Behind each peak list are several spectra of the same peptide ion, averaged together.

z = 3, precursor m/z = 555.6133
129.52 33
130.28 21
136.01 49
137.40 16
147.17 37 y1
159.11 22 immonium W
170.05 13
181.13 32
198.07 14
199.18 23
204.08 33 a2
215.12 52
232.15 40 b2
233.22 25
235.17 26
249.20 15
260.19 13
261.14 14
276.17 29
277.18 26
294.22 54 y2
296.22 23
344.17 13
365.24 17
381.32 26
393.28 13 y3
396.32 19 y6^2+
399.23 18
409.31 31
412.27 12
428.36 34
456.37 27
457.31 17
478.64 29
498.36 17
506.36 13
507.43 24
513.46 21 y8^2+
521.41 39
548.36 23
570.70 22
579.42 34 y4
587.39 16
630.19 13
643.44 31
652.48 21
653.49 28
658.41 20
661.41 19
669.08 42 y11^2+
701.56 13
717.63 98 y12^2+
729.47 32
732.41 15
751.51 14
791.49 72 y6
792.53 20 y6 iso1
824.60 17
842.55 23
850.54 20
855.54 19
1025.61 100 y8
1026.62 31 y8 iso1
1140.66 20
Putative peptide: AC(cam)PPTIPHPDWVFK
Certainty: 99%
Chemical formula: C79H113N19O19S; Calculated mass: 1663.8181 Da; Bond coverage: 8 of 13; Order not fixed by the main ion series: A1-C2, P4-I6, P7-H8, P9-D10

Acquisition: The origin of the sample is Zea mays. Note that fragmentation was by HCD. The fragment scans are low resolution (about ±0.5 m/z).